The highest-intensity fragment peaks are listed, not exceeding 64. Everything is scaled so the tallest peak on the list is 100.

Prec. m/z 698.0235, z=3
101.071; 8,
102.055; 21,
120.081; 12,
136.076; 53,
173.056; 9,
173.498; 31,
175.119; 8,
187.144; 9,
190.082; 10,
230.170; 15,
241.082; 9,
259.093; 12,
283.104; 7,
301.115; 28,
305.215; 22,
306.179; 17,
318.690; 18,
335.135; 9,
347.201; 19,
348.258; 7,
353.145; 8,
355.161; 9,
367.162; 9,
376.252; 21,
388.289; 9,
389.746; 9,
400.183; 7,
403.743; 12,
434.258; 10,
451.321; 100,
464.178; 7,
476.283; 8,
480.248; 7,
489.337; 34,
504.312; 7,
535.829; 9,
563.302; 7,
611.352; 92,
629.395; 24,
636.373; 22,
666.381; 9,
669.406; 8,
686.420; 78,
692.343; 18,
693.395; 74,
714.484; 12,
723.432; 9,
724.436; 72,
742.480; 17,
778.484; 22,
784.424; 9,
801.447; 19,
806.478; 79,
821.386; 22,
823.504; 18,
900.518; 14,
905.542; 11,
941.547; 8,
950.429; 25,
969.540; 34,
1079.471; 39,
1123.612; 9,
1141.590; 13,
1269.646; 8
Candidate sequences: {"(tmtpro)-EEEEEELVDPLTTVR": "99%"}
Formula: C83[13C]7H147N19[15N]2O35
Calculated monoisotopic mass: 2091.0544 Da
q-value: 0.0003
Source protein: Cytochrome b-c1 complex subunit 6, mitochondrial (Uqcrh, P99028)
Location: 18-32
Protein's organism: Mus musculus
Measured neutral mass: 2091.049 Da
Residues the ladder does not order: P10-L11, T12-V14
Fragment matches:
102.055	immonium E
175.119	y1
305.215	whole tag
434.258	b1
476.283	y4
563.302	b2
686.420	y6
692.343	b3
784.424	y7-17
801.447	y7
821.386	b4
900.518	y8
950.429	b5
1079.471	b6

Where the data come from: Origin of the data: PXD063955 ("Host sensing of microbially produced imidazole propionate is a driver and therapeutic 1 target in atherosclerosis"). The material is from Mus musculus. Digestion of the proteins employed trypsin. Acquisition: HCD on Orbitrap Fusion.